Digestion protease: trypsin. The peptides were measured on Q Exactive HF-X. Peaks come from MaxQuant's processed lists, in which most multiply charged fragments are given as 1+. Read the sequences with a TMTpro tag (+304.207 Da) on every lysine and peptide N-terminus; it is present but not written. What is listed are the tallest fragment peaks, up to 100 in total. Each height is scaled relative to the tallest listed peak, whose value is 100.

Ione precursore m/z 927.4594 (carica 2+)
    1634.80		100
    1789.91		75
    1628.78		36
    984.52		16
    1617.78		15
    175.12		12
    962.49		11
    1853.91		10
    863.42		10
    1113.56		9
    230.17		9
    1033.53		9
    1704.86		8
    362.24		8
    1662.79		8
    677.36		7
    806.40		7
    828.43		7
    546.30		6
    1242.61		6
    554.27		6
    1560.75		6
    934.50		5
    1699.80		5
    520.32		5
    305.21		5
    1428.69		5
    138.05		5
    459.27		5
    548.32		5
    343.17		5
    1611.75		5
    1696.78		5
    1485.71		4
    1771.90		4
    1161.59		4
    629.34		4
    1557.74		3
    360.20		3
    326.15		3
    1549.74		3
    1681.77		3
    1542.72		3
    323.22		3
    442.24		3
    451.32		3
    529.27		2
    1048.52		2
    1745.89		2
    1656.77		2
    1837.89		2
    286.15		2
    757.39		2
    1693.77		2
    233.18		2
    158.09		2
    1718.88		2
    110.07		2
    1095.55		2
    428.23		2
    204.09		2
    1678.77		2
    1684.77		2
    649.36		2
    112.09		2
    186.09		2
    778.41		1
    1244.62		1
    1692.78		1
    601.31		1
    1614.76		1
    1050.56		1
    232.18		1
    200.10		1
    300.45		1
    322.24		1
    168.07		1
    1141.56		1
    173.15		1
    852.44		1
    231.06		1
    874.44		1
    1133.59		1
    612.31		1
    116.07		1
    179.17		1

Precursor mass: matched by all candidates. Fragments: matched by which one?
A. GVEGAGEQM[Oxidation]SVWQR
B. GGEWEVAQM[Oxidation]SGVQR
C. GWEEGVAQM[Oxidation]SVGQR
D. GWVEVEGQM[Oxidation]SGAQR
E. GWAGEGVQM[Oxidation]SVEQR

Candidate C. b and y ions that find a matching peak: 2 for A, 8 for B, 13 for C, 3 for D and 3 for E.

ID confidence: 99%
Labelled peaks: 984.52 (y10-CH4SO), 175.12 (y1), 962.49 (b6), 1853.91 (p), 863.42 (b5), 1113.56 (y11-CH4SO), 1033.53 (b7), 362.24 (b1), 1662.79 (b13-NH3), 677.36 (b3), 806.40 (b4), 828.43 (y8-CH4SO), 546.30 (y5), 1242.61 (y12-CH4SO), 934.50 (a6), 520.32 (a2), 305.21 (cleaved tag), 1428.69 (y13-CH4SO), 459.27 (y4), 548.32 (b2), 343.17 (y3-NH3), 1161.59 (b8), 629.34 (y6-CH4SO), 360.20 (y3), 442.24 (y4-NH3), 529.27 (y5-NH3), 1048.52 (y10), 286.15 (y2-NH3), 757.39 (y7-CH4SO), 158.09 (y1-NH3), 649.36 (a3), 112.09 (imm R-NH3), 778.41 (a4), 1244.62 (b9-CH4SO), 1133.59 (a8)